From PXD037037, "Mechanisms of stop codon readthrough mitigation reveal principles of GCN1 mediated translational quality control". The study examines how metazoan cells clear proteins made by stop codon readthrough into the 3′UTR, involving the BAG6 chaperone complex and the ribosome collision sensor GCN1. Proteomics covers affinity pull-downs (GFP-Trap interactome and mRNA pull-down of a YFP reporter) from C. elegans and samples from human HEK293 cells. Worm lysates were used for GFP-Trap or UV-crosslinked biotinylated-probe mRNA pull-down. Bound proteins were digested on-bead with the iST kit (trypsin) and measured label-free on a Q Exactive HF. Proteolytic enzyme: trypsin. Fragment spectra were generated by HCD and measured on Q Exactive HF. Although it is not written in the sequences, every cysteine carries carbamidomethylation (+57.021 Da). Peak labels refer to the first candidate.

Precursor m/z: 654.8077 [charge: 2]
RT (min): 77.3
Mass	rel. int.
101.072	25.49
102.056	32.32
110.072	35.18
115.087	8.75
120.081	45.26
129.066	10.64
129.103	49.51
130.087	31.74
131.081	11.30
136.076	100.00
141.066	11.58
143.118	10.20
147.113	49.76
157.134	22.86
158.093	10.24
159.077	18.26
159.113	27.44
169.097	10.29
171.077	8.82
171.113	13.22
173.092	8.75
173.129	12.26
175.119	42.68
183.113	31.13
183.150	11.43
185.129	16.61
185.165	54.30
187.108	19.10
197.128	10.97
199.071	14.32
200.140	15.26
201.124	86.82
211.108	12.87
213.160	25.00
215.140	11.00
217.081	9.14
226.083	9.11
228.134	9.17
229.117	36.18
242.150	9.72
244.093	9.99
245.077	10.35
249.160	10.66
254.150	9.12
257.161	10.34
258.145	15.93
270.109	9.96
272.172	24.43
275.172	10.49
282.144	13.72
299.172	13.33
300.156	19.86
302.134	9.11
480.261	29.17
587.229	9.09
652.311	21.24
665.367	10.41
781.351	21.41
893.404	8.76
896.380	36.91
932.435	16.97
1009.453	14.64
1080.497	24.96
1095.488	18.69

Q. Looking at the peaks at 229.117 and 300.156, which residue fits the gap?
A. The observed gap, 71.039, agrees with the residue mass of alanine (A), 71.037.

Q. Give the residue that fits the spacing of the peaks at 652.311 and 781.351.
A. The step is 129.040; glutamate (E) has residue mass 129.043 and matches it.

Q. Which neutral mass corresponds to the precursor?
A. Using (m/z − 1.00728) × 2, the mass is 1307.601 Da.

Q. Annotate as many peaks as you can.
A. 102.056 (a1) | 120.081 (F immonium) | 158.093 (y1-NH3) | 175.119 (y1) | 201.124 (a2) | 211.108 (b2-H2O) | 229.117 (b2) | 282.144 (b3-H2O) | 300.156 (b3) | 480.261 (y4) | 652.311 (y6) | 781.351 (y7) | 896.380 (y8) | 1009.453 (y9) | 1080.497 (y10)

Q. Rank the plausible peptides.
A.
#1 EVALDEGDGTFR (confident, 99%)

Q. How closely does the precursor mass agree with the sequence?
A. Calculated m/z: 654.8070; error: +1.1 ppm.

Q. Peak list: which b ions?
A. b2 and b3.

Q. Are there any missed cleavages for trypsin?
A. No missed sites.